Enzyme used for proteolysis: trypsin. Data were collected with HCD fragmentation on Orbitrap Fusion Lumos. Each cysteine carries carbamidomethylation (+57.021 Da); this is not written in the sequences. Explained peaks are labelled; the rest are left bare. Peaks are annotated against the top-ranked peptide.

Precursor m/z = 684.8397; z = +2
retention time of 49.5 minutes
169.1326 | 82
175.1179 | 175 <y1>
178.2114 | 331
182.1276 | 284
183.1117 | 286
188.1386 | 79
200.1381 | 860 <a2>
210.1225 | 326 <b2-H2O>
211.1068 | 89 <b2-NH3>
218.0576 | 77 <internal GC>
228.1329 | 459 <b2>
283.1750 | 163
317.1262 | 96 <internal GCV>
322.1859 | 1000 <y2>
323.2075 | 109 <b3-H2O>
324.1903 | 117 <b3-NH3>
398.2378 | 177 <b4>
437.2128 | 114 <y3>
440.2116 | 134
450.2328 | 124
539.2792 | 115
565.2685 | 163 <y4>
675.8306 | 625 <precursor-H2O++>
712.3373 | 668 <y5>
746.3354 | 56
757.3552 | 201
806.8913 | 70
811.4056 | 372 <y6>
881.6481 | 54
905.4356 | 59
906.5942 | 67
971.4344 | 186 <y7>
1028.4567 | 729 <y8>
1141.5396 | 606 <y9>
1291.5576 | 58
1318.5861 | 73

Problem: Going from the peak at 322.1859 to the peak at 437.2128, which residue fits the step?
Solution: Observed 115.0269, residue mass 115.0269, matched to aspartate (D).

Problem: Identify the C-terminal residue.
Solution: Arginine, i.e. R.

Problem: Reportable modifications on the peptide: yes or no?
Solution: No.

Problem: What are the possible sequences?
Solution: QVIGCVFQDFR
ID confidence: 0.99

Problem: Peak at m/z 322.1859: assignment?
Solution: m/z 322.1859, ion y2, the last 2 residues (FR), charge 1+.